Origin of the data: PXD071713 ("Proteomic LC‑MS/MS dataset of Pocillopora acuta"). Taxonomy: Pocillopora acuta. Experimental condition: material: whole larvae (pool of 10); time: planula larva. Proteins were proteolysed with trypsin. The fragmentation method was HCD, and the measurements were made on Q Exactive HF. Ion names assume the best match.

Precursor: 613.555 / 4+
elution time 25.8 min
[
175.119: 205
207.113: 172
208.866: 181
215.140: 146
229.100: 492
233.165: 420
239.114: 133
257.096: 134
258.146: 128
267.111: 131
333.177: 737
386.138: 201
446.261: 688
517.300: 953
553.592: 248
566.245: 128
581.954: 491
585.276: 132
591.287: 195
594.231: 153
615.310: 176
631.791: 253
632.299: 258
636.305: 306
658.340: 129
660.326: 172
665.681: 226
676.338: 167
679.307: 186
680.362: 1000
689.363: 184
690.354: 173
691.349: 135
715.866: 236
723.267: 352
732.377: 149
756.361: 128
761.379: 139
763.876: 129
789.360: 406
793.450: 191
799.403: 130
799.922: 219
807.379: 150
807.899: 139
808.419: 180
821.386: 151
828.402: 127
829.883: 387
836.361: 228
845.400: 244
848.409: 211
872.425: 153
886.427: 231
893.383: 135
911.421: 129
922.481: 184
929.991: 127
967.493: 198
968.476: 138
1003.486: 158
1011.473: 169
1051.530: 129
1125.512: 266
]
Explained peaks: 229.100 -> a2, 239.114 -> internal HE-CO, 257.096 -> b2, 258.146 -> y2-H2O, 267.111 -> internal HE, 333.177 -> y3, 386.138 -> b3, 446.261 -> y4, 517.300 -> y5, 553.592 -> b14^3, 591.287 -> b15^3, 594.231 -> b5, 665.681 -> y17^3, 680.362 -> y6, 689.363 -> y18^3, 715.866 -> y12^2, 732.377 -> y19^3, 756.361 -> b13-H2O^2, 793.450 -> y7, 799.922 -> y14-NH3^2, 808.419 -> y14^2, 829.883 -> b14^2, 836.361 -> b7, 886.427 -> b15^2, 893.383 -> b8, 922.481 -> y8, 1003.486 -> b17^2, 1051.530 -> y9
Assignment: C(pyrocam)LEAHEIGKHNKEEIYAIGEK (75%) / anything else (25%)
Precursor neutral mass: 2450.191 Da